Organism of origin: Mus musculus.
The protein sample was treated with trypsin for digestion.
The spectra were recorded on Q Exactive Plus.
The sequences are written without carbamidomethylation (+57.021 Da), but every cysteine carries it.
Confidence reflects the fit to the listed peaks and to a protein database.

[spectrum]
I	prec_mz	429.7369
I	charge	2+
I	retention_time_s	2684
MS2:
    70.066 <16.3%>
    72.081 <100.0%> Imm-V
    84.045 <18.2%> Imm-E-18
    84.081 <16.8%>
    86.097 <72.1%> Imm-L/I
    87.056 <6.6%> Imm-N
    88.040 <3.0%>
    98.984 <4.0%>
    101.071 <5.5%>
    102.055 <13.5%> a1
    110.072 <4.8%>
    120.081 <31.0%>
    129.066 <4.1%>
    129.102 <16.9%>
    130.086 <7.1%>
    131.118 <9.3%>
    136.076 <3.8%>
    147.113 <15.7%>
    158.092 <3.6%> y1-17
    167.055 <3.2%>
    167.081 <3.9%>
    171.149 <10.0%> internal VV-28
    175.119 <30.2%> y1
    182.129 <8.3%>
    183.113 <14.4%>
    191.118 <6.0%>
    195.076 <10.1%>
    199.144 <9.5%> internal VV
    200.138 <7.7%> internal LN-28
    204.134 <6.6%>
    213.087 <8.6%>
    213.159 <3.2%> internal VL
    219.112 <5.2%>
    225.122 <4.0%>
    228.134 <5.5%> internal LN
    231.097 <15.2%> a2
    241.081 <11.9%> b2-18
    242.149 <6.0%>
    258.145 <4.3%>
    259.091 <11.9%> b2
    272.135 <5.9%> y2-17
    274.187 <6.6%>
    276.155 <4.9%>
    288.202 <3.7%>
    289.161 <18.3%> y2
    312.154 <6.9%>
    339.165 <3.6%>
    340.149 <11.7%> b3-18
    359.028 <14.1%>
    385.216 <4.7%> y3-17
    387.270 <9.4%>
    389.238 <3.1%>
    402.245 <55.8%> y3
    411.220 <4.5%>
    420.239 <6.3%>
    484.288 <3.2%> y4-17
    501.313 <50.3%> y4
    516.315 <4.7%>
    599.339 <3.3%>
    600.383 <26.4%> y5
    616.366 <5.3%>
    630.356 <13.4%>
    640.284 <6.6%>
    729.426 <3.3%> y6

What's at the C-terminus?
Arginine (R)

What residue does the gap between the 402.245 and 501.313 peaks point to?
The gap equals 99.068 and corresponds to valine (V), which has a residue mass of 99.068.

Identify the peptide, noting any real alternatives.
EEVVLNR
Confidence: 99%

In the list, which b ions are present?
b2.

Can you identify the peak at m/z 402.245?
The peak at m/z 402.245 is y3: the last 3 residues (LNR), charge 1+.

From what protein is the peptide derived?
Protein-tyrosine kinase 2-beta (Ptk2b, Q9QVP9), residues 423 to 429.

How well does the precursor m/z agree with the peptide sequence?
Using the theoretical m/z of 429.7376, one obtains an error of -1.7 ppm.